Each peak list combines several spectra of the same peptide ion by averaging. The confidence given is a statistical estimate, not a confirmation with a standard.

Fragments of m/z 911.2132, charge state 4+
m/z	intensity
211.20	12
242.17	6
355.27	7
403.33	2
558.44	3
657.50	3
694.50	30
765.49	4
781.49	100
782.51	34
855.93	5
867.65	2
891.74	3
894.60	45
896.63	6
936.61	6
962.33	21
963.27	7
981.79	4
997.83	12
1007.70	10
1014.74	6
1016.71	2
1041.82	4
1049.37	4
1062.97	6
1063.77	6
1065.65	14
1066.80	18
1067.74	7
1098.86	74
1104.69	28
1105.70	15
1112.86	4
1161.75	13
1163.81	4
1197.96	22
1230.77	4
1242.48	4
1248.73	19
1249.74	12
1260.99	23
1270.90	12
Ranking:
1. GLPFLEAHAEPYM[Oxidation]THLVASDVVSGPLISFSGVER [fairly confident]
Mods: oxidation on M13; Formula: C165H253N41O50S; Calculated monoisotopic mass: 3640.8236 Da
Peak annotations: [(403.33, "y3"), (694.50, "y6"), (781.49, "y7"), (894.60, "y8"), (1007.70, "y9"), (1104.69, "y10"), (1161.75, "y11"), (1248.73, "y12"), (657.50, "b6"), (936.61, "b9"), (1065.65, "b10"), (855.93, "b15^2"), (962.33, "b17^2"), (997.83, "b18^2"), (1098.86, "b20^2"), (1197.96, "b22^2"), (1230.77, "y12-18"), (1260.99, "b24-18^2"), (782.51, "y7 13C"), (1105.70, "y10 13C"), (1249.74, "y12 13C")]

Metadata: Species sampled: Zea mays. The fragments were produced by HCD. The fragment scans are low resolution (about ±0.5 m/z).